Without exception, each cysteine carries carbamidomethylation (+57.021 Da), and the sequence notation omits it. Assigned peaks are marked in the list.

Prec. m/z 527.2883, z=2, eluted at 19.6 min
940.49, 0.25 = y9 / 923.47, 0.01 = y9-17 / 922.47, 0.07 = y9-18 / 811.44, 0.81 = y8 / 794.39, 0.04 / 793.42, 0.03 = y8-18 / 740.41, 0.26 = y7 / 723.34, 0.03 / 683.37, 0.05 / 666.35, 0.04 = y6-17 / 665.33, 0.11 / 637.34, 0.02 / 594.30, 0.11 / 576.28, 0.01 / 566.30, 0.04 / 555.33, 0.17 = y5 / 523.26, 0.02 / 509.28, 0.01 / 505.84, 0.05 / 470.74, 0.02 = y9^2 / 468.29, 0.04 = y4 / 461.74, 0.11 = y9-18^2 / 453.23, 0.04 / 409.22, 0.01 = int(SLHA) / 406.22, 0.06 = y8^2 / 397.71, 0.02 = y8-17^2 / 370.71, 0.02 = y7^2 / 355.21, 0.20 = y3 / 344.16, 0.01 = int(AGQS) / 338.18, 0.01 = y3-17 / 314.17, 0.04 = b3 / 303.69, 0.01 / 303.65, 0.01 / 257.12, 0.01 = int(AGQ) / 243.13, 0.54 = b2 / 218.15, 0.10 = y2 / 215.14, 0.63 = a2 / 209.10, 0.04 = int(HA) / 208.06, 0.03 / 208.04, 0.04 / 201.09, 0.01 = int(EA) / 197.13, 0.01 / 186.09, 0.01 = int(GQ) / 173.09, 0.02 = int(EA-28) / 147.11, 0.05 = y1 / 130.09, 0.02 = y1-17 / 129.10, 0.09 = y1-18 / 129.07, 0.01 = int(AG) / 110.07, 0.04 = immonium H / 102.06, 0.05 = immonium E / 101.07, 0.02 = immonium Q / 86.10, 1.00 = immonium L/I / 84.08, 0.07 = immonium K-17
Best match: IEAGQSLHAK
Posterior probability: 0.99
Mods: none
Molecular formula: C45H76N14O15
Theoretical neutral mass: 1052.5615 Da
Mass error: +0.6 ppm
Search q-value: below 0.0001
Residues the ladder does not order: G4-Q5

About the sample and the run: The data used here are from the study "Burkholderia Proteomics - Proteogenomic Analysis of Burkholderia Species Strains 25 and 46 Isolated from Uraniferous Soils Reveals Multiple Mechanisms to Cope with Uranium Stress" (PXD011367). The biological source of the sample is Burkholderia sp. H5.7(2011). Conditions of this sample: strain: SRS-46; genome: SAMN08567954; material: cells; treatment: uranyl nitrate; dose: 1000 µM uranium; time: 1 day; medium: 4 M medium with 0.04% yeast extract. Digestion enzyme: trypsin. Mass spectrometer used: Q Exactive.